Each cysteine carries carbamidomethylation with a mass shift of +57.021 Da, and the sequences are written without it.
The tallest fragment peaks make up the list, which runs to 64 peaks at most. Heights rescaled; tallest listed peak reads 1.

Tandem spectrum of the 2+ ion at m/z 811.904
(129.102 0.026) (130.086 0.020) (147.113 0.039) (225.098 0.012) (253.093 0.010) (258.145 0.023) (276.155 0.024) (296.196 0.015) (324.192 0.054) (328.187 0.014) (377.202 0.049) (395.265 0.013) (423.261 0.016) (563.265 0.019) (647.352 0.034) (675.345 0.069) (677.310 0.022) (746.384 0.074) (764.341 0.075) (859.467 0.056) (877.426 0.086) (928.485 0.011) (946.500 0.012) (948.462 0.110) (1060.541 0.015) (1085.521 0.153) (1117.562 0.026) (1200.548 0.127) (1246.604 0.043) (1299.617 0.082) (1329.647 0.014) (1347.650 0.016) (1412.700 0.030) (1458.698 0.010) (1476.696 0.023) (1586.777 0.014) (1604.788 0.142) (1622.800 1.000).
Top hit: [-17.0265]-QVIVDHALSNGETEK
Match confidence: 0.99
Molecular formula: C69H111N19O26; Bond coverage: 13 of 14; Neutral mass: 1621.793 Da; Order not shown by the fragments: Q1-V2
Identified fragments:
mz,ion
129.102,y1-18
130.086,y1-17
147.113,y1
225.098,int. DH-28
253.093,int. DH
258.145,y2-18
276.155,y2
296.196,a3
324.192,b3
328.187,int. IVD
377.202,y3
395.265,a4
423.261,b4
563.265,y5
647.352,a6
675.345,b6
677.310,y6
746.384,b7
764.341,y7
859.467,b8
877.426,y8
928.485,b9-18
946.500,b9
948.462,y9
1060.541,b10
1085.521,y10
1117.562,b11
1200.548,y11
1246.604,b12
1299.617,y12
1329.647,b13-18
1347.650,b13
1412.700,y13
1476.696,b14
1622.800,prec

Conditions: Taxon: Arabidopsis thaliana. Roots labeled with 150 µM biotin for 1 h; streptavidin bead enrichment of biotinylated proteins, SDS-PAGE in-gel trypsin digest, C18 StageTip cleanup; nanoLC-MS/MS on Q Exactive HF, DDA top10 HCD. Enzymatic digestion was performed using trypsin. Data acquired on Q Exactive HF. Processing: isotope clusters collapsed and converted to charge 1; other peaks left as measured.